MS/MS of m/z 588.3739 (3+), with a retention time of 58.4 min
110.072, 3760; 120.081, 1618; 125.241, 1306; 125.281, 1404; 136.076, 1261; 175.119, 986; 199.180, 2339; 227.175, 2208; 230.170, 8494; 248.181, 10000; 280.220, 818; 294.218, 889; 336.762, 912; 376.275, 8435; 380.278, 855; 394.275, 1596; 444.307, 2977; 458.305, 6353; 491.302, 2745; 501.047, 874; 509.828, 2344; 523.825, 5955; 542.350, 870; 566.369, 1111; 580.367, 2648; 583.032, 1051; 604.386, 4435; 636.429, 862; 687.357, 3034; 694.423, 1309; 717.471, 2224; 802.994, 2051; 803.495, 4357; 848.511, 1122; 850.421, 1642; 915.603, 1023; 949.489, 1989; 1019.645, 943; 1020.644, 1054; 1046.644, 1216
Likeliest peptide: [+229.1629]-K[+229.1629]LSQMILDK[+229.1629]
ID confidence: almost certain, 99%
Modifications: a TMT 6/10/11-plex tag on the N-terminus, a TMT 6/10/11-plex tag on K1 and a TMT 6/10/11-plex tag on K9
Molecular formula: C71[13C]12H146N15[15N]3O20S
Mass error: +0.2 ppm
Matched intensity: 48%
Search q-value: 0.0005
Protein: 26S proteasome non-ATPase regulatory subunit 11B (LOC115538937, A0A8C5CW46)
Position in protein: 409-417
Taxon: Gadus morhua
Stretches of unproven order: L2-S3
Marked peaks: tag ion = 230.170 | b1^2+ = 294.218 | y1 = 376.275 | b3^2+ = 394.275 | b4^2+ = 458.305 | y2 = 491.302 | b5^2+ = 523.825 | b6^2+ = 580.367 | y3 = 604.386 | b8^2+ = 694.423 | y4 = 717.471 | y5 = 848.511 | b4 = 915.603 | b5 = 1046.644

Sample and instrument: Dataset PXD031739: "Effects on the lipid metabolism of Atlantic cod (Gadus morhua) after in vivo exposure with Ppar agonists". The sample was obtained from Gadus morhua. Conditions of this sample: material: liver. Enzyme: trypsin. Mass spectrometer: Q Exactive. Fragmentation method: HCD.